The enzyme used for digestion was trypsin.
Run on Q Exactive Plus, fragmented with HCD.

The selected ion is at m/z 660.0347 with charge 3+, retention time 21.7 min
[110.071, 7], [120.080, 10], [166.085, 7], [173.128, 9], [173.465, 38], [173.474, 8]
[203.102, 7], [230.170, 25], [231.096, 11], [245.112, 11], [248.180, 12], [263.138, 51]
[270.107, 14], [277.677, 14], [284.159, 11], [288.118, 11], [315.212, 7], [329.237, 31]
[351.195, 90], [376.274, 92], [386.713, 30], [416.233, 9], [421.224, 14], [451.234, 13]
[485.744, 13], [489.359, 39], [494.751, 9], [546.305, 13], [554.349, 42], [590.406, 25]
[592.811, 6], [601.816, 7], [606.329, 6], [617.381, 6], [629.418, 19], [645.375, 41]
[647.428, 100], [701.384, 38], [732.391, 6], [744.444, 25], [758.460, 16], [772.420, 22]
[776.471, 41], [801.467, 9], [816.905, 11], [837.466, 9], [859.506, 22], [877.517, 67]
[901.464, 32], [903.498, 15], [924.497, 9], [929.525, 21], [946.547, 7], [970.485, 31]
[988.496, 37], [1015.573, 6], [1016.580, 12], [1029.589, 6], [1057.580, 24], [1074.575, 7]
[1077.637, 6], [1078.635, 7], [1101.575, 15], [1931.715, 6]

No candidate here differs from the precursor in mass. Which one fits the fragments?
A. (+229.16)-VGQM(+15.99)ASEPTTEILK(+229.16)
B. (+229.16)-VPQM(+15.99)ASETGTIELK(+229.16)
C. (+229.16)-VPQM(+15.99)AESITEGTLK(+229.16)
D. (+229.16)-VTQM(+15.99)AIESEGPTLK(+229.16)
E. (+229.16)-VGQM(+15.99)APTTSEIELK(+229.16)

It's C: (+229.16)-VPQM(+15.99)AESITEGTLK(+229.16). b and y ions matched: 4 for A, 7 for B, 14 for C, 4 for D and 4 for E.

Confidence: almost certain, 99%
Assignments: 203.102 internal TE-CO | 230.170 cleaved tag | 231.096 internal TE | 270.107 internal AES-H2O | 288.118 internal AES | 315.212 y4-H2O++ | 329.237 b1 | 376.274 y1 | 489.359 y2 | 554.349 b3 | 590.406 y3 | 629.418 y4-H2O | 647.428 y4 | 701.384 b4 | 758.460 y5-H2O | 772.420 b5 | 776.471 y5 | 837.466 b6-CH4SO | 859.506 y6-H2O | 877.517 y6 | 901.464 b6 | 924.497 b7-CH4SO | 970.485 b7-H2O | 988.496 b7 | 1077.637 y8 | 1078.635 y8 iso1 | 1101.575 b8